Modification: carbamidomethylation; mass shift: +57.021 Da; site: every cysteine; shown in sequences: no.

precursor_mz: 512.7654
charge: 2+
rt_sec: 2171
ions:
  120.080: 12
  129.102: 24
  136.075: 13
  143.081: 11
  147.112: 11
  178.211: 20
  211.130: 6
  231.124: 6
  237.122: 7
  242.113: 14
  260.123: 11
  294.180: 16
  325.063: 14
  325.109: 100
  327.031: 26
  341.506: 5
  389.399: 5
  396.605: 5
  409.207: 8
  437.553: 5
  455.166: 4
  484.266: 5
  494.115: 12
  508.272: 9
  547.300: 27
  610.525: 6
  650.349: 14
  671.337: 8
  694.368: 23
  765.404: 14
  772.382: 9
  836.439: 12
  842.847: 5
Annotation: 547.300 y5, 694.368 y6 +F, 765.404 y7 +A, 836.439 y8 +A, 260.123 b3 +STA, 242.113 b3-H2O, 120.080 Imm-F
Putative IDs:
- STAAFGMALR	good
Modifications: none; Elemental formula: C44H73N13O13S; Theoretical neutral mass: 1023.5172 Da; Mass error: -0.9 ppm; Matched intensity: 24%; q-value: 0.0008; Precursor neutral mass: 1023.516 Da; Order taken from the database: S1-T2, G6-R10
Probably co-isolated: EALKPEVTYVDFK, 3+, precursor 513.61. Ions: 147.112 y1, 294.180 y2, 409.207 y3, 508.272 y4, 671.337 y5, 772.382 y6

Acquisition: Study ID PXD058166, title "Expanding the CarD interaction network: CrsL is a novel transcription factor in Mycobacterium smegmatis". Biological source: Mycolicibacterium smegmatis. Conditions of this sample: material: cells; genotype: wild type (untagged); time: stationary phase (24 h); medium: Middlebrook 7H9 with 0.2% glycerol and 0.05% Tween 80; extract: anti-FLAG immunoprecipitation eluate. Proteolytic enzyme: trypsin. The measurements used Orbitrap Fusion Lumos as the mass spectrometer and HCD for fragmentation.